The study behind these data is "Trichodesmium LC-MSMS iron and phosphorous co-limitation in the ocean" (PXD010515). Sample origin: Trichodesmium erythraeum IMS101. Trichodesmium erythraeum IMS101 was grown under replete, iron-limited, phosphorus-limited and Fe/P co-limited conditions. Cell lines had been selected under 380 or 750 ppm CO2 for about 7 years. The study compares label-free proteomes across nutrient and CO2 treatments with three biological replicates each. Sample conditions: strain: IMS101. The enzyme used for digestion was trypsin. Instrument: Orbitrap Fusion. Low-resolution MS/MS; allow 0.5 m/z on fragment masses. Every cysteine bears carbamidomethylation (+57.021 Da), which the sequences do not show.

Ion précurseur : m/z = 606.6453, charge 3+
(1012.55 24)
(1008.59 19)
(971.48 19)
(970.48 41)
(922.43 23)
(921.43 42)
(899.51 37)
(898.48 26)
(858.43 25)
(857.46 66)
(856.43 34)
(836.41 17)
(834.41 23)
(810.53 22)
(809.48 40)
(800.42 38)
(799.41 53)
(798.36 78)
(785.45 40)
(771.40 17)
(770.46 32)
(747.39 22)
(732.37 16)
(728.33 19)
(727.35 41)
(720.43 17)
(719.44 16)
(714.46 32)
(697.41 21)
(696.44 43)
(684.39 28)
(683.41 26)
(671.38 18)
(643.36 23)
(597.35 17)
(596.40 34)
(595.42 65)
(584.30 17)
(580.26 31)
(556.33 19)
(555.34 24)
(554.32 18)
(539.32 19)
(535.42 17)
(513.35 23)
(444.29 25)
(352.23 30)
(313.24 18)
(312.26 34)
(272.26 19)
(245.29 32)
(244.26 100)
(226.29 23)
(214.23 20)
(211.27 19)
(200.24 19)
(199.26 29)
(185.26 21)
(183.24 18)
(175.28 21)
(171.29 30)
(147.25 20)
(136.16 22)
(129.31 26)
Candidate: DVHLDFAVSSSM[+15.9949]LRPK
Match confidence: 99%
Mods: oxidation on M12 | Error: -0.1 ppm | Share of listed intensity explained: 27% | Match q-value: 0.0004 | From protein: Phosphoglycerate mutase (Tery_2181, Q113B2) | Location: 281-296 | Precursor neutral mass: 1816.914 Da | Order not shown by the fragments: D1-H3, L4-D5, S11-M12, L13-R14
Interpreted peaks:
(1012.55 24) (none)
(1008.59 19) (none)
(971.48 19) (none)
(970.48 41) (none)
(922.43 23) (y8 isotope)
(921.43 42) (y8)
(899.51 37) (none)
(898.48 26) (none)
(858.43 25) (none)
(857.46 66) (none)
(856.43 34) (none)
(836.41 17) (b15++)
(834.41 23) (y7)
(810.53 22) (none)
(809.48 40) (none)
(800.42 38) (none)
(799.41 53) (none)
(798.36 78) (b7)
(785.45 40) (none)
(771.40 17) (none)
(770.46 32) (none)
(747.39 22) (y6)
(732.37 16) (none)
(728.33 19) (b6 isotope)
(727.35 41) (b6)
(720.43 17) (none)
(719.44 16) (none)
(714.46 32) (none)
(697.41 21) (none)
(696.44 43) (none)
(684.39 28) (none)
(683.41 26) (none)
(671.38 18) (none)
(643.36 23) (y5-NH3)
(597.35 17) (none)
(596.40 34) (none)
(595.42 65) (none)
(584.30 17) (none)
(580.26 31) (b5)
(556.33 19) (none)
(555.34 24) (none)
(554.32 18) (none)
(539.32 19) (none)
(535.42 17) (none)
(513.35 23) (y4)
(444.29 25) (none)
(352.23 30) (b3)
(313.24 18) (none)
(312.26 34) (none)
(272.26 19) (none)
(245.29 32) (none)
(244.26 100) (y2)
(226.29 23) (none)
(214.23 20) (none)
(211.27 19) (none)
(200.24 19) (none)
(199.26 29) (none)
(185.26 21) (none)
(183.24 18) (none)
(175.28 21) (none)
(171.29 30) (none)
(147.25 20) (y1)
(136.16 22) (none)
(129.31 26) (none)